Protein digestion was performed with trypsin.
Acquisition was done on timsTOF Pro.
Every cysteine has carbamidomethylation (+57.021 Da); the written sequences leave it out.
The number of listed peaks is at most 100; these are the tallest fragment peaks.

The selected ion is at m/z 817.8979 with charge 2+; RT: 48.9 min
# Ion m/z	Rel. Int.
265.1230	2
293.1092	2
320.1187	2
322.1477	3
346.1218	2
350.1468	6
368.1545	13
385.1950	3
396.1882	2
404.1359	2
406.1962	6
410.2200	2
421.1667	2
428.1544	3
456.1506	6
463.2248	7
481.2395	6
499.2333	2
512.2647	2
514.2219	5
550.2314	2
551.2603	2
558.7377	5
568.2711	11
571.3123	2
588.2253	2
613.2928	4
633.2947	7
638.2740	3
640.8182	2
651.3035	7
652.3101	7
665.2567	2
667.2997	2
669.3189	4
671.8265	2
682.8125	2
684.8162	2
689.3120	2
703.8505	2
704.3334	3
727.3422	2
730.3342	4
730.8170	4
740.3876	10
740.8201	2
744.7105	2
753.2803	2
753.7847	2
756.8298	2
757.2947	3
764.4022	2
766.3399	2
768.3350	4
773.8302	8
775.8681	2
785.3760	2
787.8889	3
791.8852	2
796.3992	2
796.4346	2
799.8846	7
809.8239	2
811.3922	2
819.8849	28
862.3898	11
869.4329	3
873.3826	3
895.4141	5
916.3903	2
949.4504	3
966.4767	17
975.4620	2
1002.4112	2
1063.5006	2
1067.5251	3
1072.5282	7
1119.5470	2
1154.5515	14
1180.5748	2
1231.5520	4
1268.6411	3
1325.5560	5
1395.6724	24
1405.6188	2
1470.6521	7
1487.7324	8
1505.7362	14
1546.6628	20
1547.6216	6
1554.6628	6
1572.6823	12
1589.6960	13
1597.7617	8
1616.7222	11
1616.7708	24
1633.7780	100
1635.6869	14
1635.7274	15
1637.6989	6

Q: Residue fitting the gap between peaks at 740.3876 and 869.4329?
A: Measured gap 129.0453 versus residue mass 129.0426: a match to glutamate (E).

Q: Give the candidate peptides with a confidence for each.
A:
- [Acetyl]-SHTISTPEPWGPQR [near certain]

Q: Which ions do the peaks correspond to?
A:
740.3876	y(6)+
869.4329	y(7)+
966.4767	y(8)+
1067.5251	y(9)+
1154.5515	y(10)+
1505.7362	y(13)+
368.1545	b(3)+
481.2395	b(4)+
568.2711	b(5)+
669.3189	b(6)+
895.4141	b(8)+
949.4504	y(8)-NH3+
1487.7324	y(13)-H2O+
350.1468	b(3)-H2O+
463.2248	b(4)-H2O+
651.3035	b(6)-H2O+